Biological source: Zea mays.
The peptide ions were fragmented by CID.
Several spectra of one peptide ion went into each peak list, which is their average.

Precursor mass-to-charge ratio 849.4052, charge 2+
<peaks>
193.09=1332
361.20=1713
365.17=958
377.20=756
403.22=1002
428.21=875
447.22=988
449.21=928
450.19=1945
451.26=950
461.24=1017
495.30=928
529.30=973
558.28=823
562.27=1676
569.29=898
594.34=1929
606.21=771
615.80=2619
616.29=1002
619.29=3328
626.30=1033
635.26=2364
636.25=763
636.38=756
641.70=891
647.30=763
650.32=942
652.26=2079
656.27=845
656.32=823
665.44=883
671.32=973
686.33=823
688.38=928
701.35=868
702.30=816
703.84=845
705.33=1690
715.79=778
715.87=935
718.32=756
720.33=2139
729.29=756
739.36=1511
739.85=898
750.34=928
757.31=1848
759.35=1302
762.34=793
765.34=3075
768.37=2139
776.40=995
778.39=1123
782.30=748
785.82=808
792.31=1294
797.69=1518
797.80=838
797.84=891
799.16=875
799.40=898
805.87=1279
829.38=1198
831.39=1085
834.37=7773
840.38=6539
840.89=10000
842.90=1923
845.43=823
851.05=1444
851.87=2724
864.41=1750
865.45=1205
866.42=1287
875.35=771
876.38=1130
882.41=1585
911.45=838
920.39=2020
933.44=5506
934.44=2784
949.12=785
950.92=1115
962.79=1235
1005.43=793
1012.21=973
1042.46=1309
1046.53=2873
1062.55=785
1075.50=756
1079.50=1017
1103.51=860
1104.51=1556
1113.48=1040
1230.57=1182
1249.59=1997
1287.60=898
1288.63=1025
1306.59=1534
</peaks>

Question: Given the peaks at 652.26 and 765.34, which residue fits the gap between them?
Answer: The gap is 113.08, which matches leucine or isoleucine (L/I), residue mass 113.08.

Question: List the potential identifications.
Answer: YGATGW(+15.99)LVNTGWSGGR
Estimated confidence: almost certain

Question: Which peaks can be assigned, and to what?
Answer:
193.09,a2+
450.19,b5+
562.27,y5+
615.80,y11-H2O++
616.29,y11-NH3++
619.29,y6+
652.26,b6+
703.84,y13++
720.33,y7+
739.36,y14++
739.85,y14++ 13C
759.35,y15-NH3++
765.34,b7+
834.37,y8+
840.38,p-H2O++
840.89,p-NH3++
864.41,b8+
933.44,y9+
934.44,y9+ 13C
1046.53,y10+
1079.50,b10+
1230.57,y11-H2O+
1287.60,y12-H2O+

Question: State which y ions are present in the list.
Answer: y5, y6, y7, y8, y9, y10, y13 and y14.

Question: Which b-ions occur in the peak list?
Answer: b5, b6, b7, b8 and b10.